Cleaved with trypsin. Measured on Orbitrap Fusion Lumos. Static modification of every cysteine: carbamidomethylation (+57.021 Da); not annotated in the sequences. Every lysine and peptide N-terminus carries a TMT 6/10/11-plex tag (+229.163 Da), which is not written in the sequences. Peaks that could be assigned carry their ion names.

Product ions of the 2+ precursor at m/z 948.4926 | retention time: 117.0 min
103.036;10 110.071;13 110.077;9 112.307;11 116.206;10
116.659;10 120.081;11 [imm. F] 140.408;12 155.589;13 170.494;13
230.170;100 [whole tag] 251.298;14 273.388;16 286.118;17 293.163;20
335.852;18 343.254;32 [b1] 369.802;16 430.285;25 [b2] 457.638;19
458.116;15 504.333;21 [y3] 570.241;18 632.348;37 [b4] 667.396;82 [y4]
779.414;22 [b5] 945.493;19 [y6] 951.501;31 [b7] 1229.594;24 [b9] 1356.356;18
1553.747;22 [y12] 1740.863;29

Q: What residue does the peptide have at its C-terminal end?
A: Lysine, written K.

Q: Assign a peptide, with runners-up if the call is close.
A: LSSDFTAYDYAGK [confident]

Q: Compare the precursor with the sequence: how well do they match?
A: Expected m/z 948.4932; deviation -0.6 ppm.

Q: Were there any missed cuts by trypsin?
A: Zero.